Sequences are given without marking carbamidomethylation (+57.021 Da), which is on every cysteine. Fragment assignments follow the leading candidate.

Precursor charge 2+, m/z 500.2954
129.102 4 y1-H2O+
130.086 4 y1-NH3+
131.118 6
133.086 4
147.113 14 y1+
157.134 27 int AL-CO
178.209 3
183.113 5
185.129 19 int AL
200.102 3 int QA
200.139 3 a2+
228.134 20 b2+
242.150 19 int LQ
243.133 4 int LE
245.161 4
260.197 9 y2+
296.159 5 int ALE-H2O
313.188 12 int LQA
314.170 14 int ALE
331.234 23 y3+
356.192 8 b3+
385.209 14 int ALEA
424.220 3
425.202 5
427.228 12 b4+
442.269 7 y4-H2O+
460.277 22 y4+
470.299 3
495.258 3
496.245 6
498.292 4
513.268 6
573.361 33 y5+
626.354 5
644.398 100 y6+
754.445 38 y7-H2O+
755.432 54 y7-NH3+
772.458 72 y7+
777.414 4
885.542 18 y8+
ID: [Carbamyl]-ALQALEALK, strong, 85%; another sequence or form, very weak, 15%
Mods: carbamylation on the N-terminus; Chemical formula: C44H78N12O14; Monoisotopic mass: 998.5760 Da; Precursor error: +0.2 ppm; Precursor neutral mass: 998.576 Da

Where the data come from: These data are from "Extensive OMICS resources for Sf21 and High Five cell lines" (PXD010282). The study's record names Spodoptera frugiperda and Trichoplusia ni. The sample: strain: High Five; material: cells; extract: tryptic peptides, high pH reversed-phase prefractionated; method: MaxQuant Andromeda peak list, HCD FTMS. Cleavage enzyme: trypsin. Fragment peaks have been charge-reduced to 1+ wherever their charge could be determined.